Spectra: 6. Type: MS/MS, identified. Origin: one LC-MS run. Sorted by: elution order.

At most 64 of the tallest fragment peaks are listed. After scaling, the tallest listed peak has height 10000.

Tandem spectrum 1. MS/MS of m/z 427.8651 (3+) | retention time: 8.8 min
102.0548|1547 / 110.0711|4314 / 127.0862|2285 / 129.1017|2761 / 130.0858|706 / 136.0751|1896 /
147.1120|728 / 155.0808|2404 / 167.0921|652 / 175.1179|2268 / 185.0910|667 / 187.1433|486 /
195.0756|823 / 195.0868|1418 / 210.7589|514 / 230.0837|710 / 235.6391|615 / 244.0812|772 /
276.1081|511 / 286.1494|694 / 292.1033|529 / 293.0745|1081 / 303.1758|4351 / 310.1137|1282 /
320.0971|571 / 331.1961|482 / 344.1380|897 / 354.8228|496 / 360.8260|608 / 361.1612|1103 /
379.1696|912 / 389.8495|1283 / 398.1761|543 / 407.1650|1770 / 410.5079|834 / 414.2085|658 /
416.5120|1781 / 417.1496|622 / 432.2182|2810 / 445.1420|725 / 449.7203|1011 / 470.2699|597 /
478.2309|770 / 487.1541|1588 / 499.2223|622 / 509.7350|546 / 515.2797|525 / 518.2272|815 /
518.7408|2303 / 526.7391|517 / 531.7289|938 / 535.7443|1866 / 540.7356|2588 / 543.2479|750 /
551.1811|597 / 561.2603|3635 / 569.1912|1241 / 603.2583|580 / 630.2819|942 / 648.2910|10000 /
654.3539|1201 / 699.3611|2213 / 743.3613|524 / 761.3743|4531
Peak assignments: [(648.2910, "y5"), (761.3743, "y6"), (303.1758, "y2"), (110.0711, "immonium H"), (561.2603, "y4"), (432.2182, "y3"), (175.1179, "y1"), (535.7443, "y9^2"), (407.1650, "internal PDGH"), (102.0548, "immonium E"), (195.0868, "internal GH"), (389.8495, "y10^3"), (310.1137, "internal DGH"), (361.1612, "b7^2"), (449.7203, "y7^2"), (630.2819, "y5-H2O"), (195.0756, "b2-NH3"), (478.2309, "y8^2"), (543.2479, "y4-H2O"), (286.1494, "y2-NH3"), (414.2085, "y3-H2O"), (167.0921, "internal GH-CO"), (743.3613, "y6-H2O"), (526.7391, "y9-H2O^2")]
Peptide candidates:
- NPDGHLSEEQR: 99%
Molecular formula: C51H80N18O21; Intensity explained: 54%

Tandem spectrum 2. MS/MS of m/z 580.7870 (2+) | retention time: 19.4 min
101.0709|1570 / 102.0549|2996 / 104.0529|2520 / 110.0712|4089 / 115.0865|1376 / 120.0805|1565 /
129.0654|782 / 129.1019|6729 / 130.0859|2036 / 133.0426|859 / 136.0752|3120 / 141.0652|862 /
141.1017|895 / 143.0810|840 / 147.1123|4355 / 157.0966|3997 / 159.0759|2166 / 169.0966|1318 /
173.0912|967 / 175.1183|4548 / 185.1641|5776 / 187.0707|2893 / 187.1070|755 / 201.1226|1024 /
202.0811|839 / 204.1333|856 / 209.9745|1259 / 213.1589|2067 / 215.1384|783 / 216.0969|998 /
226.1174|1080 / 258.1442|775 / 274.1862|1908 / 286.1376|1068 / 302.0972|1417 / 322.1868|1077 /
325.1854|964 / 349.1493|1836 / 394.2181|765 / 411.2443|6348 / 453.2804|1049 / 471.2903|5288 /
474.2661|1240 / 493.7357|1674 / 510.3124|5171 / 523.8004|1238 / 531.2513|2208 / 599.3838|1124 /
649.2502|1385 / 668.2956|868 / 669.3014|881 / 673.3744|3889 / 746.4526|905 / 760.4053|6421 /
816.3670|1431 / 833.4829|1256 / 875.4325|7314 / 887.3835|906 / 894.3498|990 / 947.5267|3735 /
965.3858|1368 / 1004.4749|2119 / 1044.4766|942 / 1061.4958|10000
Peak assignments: [(1061.4958, "y9"), (875.4325, "y7"), (129.1019, "a2"), (760.4053, "y6"), (411.2443, "y3"), (510.3124, "y4"), (175.1183, "y1"), (110.0712, "immonium H"), (157.0966, "b2"), (673.3744, "y5"), (136.0752, "immonium Y"), (102.0549, "immonium E"), (187.0707, "internal GE"), (531.2513, "y9^2"), (159.0759, "internal GE-CO"), (1004.4749, "y8"), (274.1862, "y2"), (302.0972, "internal GED"), (286.1376, "b3"), (1044.4766, "y9-NH3"), (887.3835, "b8"), (258.1442, "a3"), (394.2181, "y3-NH3")]
Peptide candidates:
- VGEDSYVHVR: 99%
Molecular formula: C50H77N15O17; Intensity explained: 56%

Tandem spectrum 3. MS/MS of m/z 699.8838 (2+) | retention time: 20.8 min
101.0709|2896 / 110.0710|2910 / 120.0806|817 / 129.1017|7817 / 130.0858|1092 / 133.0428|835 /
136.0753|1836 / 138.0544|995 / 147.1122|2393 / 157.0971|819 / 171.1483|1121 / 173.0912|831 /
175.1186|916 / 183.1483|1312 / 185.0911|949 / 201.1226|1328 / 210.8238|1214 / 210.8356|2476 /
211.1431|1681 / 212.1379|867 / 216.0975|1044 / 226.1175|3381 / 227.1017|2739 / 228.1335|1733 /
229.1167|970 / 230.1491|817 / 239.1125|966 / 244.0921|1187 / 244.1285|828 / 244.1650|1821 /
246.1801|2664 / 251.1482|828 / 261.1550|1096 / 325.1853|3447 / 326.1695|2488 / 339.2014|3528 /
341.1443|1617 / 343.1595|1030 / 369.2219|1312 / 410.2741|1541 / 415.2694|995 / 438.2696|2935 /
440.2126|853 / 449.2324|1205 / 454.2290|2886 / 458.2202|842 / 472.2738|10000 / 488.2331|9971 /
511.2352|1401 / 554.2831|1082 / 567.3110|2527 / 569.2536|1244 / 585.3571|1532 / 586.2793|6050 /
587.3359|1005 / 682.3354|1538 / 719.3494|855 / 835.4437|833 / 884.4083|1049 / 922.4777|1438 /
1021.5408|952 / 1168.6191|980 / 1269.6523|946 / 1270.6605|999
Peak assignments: [(129.1017, "y1-H2O"), (325.1853, "y6^2"), (147.1122, "y1"), (922.4777, "y9"), (449.2324, "y4"), (261.1550, "y2"), (130.0858, "y1-NH3"), (1270.6605, "y12 isotope"), (1168.6191, "y11"), (1021.5408, "y10"), (1269.6523, "y12"), (212.1379, "b2-H2O"), (835.4437, "y8"), (244.1285, "y2-NH3"), (120.0806, "immonium F"), (230.1491, "b2")]
Peptide candidates:
- KTFVSSVTVTSNK via the M+1 peak: 90%
Molecular formula: C61H104N16O21; Intensity explained: 21%

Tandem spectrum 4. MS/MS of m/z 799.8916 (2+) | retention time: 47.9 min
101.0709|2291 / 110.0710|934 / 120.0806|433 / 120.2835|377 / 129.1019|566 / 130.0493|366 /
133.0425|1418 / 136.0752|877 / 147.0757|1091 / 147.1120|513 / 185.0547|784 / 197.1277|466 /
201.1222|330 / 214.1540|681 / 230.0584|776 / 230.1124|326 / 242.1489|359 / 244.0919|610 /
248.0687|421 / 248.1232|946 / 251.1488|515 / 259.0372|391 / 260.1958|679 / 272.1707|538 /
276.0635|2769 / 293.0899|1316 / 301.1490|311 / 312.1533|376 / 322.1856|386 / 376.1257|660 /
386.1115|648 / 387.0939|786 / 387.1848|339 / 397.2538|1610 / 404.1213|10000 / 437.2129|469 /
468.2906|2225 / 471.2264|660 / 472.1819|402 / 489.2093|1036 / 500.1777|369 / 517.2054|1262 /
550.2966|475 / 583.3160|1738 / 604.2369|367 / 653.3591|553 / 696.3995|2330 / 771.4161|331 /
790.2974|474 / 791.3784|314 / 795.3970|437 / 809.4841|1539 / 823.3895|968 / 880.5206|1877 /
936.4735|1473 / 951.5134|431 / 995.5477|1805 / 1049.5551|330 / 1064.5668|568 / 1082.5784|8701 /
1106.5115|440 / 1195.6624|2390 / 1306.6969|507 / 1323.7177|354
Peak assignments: [(404.1213, "b3"), (1082.5784, "y10"), (276.0635, "b2"), (1195.6624, "y11"), (696.3995, "y6"), (101.0709, "immonium Q"), (468.2906, "y4"), (880.5206, "y8"), (995.5477, "y9"), (583.3160, "y5"), (397.2538, "y3"), (809.4841, "y7"), (133.0425, "a1"), (517.2054, "b4"), (489.2093, "a4"), (110.0710, "immonium H"), (387.0939, "b3-NH3"), (214.1540, "internal QI-CO"), (260.1958, "y2"), (376.1257, "a3"), (386.1115, "b3-H2O"), (244.0919, "internal DQ"), (1064.5668, "y10-H2O"), (129.1019, "y1-H2O"), (653.3591, "y12-H2O^2"), (251.1488, "internal HL"), (147.1120, "y1"), (1306.6969, "y12-NH3"), (790.2974, "b7"), (437.2129, "internal LDAH"), (248.0687, "a2"), (322.1856, "internal AHL"), (500.1777, "b4-NH3"), (604.2369, "b5"), (242.1489, "internal QI"), (1323.7177, "y12"), (387.1848, "internal ISDA"), (201.1222, "internal IS"), (791.3784, "parent-NH3^2")]
Peptide candidates:
- C[Carbamidomethyl]DQISDAILDAHLK: 99%
Molecular formula: C67H111N19O24S; Intensity explained: 78%

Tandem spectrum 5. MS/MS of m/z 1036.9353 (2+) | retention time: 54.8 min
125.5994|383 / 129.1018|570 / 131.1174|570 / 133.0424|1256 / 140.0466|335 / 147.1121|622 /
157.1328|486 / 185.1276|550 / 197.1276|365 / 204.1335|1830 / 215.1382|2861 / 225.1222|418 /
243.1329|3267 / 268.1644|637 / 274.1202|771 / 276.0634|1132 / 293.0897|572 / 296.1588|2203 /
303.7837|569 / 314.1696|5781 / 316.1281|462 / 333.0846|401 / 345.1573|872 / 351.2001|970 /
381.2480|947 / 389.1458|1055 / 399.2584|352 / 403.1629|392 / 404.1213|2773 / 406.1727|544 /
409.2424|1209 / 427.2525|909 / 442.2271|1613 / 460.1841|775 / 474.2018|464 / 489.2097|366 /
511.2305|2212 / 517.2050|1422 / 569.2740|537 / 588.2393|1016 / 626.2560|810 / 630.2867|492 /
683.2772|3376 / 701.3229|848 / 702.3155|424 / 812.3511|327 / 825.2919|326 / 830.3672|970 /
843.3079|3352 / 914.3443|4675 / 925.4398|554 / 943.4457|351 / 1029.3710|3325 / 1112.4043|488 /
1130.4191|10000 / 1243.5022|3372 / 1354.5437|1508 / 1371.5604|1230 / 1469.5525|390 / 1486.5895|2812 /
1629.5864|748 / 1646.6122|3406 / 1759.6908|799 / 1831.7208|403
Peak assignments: [(1130.4191, "y10"), (314.1696, "b3"), (914.3443, "y8"), (1646.6122, "y14"), (683.2772, "y6"), (1243.5022, "y11"), (843.3079, "y7"), (1029.3710, "y9"), (243.1329, "b2"), (215.1382, "a2"), (1486.5895, "y13"), (404.1213, "internal C[Carbamidomethyl]DQ"), (511.2305, "y4"), (296.1588, "b3-H2O"), (204.1335, "y2"), (1354.5437, "y12-NH3"), (517.2050, "internal LC[Carbamidomethyl]DQ"), (133.0424, "immonium C(cam)"), (1371.5604, "y12"), (409.2424, "b4-H2O"), (276.0634, "internal C[Carbamidomethyl]D"), (389.1458, "internal LC[Carbamidomethyl]D"), (351.2001, "y3"), (830.3672, "b7"), (427.2525, "b4"), (345.1573, "internal ALC[Carbamidomethyl]"), (626.2560, "y5"), (1759.6908, "y15"), (460.1841, "internal ALC[Carbamidomethyl]D"), (274.1202, "internal LC[Carbamidomethyl]"), (1629.5864, "y14-NH3"), (147.1121, "y1"), (129.1018, "y1-H2O"), (925.4398, "b8-H2O"), (185.1276, "internal IA"), (569.2740, "b5-H2O"), (1112.4043, "y10-H2O"), (157.1328, "internal IA-CO"), (702.3155, "b6"), (225.1222, "b2-H2O"), (333.0846, "internal C[Carbamidomethyl]GD"), (1469.5525, "y13-NH3"), (399.2584, "a4"), (943.4457, "b8"), (812.3511, "b7-H2O"), (825.2919, "y7-H2O")]
Peptide candidates:
- EIALC[Carbamidomethyl]DQITDAC[Carbamidomethyl]GDC[Carbamidomethyl]FGK: 99%
Molecular formula: C84H133N23O32S3; Intensity explained: 88%

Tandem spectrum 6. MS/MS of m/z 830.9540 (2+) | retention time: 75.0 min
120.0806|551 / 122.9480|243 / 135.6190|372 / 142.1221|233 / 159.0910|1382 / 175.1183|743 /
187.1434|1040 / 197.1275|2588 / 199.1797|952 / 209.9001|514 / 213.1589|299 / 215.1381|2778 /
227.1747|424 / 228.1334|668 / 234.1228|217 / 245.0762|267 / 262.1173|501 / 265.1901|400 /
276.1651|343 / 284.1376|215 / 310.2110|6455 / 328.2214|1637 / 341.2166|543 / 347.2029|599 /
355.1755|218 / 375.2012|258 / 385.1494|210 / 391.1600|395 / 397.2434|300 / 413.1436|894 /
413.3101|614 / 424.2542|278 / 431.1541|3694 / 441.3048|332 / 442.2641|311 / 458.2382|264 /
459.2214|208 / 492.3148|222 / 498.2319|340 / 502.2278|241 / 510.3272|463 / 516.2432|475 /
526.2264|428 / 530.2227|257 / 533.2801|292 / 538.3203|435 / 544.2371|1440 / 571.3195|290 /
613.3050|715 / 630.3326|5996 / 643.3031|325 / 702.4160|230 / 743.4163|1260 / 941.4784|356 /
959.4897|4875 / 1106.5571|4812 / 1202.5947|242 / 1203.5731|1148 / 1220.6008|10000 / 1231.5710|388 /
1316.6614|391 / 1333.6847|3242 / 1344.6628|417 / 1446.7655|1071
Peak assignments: [(1220.6008, "y10"), (310.2110, "b3-H2O"), (630.3326, "y5"), (959.4897, "y8"), (1106.5571, "y9"), (1333.6847, "y11"), (215.1381, "b2"), (197.1275, "b2-H2O"), (328.2214, "b3"), (159.0910, "immonium W"), (743.4163, "y6"), (1203.5731, "y10-NH3"), (1446.7655, "y12"), (187.1434, "a2"), (199.1797, "internal LI-CO"), (175.1183, "y1"), (613.3050, "y5-NH3"), (228.1334, "internal IN"), (413.3101, "a4"), (347.2029, "y3"), (120.0806, "immonium F"), (341.2166, "internal LIN"), (262.1173, "internal NF"), (538.3203, "b5-NH3"), (227.1747, "internal LI"), (391.1600, "internal NFE"), (1316.6614, "y11-NH3"), (941.4784, "y8-H2O"), (276.1651, "y2"), (441.3048, "b4"), (442.2641, "internal TLIN"), (533.2801, "y4"), (375.2012, "internal INF"), (1202.5947, "y10-H2O"), (702.4160, "b6"), (355.1755, "internal PWA"), (234.1228, "internal NF-CO"), (284.1376, "internal PW")]
Peptide candidates:
- ITLINFESLPWATR: 99%
Molecular formula: C78H121N19O21; Intensity explained: 81%

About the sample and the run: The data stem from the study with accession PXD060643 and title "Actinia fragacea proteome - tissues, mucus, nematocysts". Species of origin: Actinia fragacea. Sample details: extract: SDT buffer protein extract, trypsin digest. The digesting enzyme was trypsin. Data were collected with HCD fragmentation on Q Exactive HF.